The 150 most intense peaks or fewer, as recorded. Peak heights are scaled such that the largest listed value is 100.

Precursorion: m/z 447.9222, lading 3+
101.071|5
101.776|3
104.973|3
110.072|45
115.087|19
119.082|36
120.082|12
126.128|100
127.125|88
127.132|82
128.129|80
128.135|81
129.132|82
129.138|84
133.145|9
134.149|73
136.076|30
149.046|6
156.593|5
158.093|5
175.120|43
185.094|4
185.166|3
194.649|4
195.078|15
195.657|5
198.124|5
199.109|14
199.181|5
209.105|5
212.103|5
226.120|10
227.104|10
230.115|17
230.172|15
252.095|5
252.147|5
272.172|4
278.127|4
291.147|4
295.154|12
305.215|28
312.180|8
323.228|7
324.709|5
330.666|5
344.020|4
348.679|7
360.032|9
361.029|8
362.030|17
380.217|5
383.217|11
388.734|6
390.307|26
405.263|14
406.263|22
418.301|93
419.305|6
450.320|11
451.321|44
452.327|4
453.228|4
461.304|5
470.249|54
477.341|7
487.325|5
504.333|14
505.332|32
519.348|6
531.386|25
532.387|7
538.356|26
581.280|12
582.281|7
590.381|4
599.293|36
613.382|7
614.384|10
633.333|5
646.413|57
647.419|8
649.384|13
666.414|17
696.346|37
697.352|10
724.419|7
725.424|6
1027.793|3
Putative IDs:
1) (tmtpro)-LLDPESAHR (0.99)
Mods: a TMTpro tag on the N-terminus
Calculated monoisotopic mass: 1340.7373 Da
Mass error: +5.6 ppm
Bond coverage: 8 of 8
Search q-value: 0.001
Neutral mass: 1340.745 Da
Stretches of unproven order: none
Ion assignments:
126.128 tag reporter
418.301 b1+
127.125 tag reporter
129.138 tag reporter
129.132 tag reporter
127.132 tag reporter
128.135 tag reporter
128.129 tag reporter
134.149 tag reporter
646.413 b3+
470.249 y4+
110.072 imm(H)
175.120 y1+
696.346 y6+
599.293 y5+
305.215 cleaved tag
390.307 a1+
531.386 b2+
199.109 PE-CO internal
295.154 y2-NH3+
581.280 y5-H2O+
383.217 y3+
227.104 PE internal
697.352 y6+ M+1
133.145 tag reporter
647.419 b3+ M+1
312.180 y2+
348.679 y6++
532.387 b2+ M+1
582.281 y5-H2O+ M+1
419.305 b1+ M+1
156.593 y2++
209.105 AH internal
158.093 y1-NH3+
453.228 y4-NH3+
291.147 y5-H2O++

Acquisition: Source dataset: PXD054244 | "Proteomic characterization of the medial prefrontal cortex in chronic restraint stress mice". The sample analysed here came from Mus musculus. Sample details: material: medial prefrontal cortex. Protein cleavage by trypsin. The mass spectrometer used for acquisition was Orbitrap Fusion Lumos.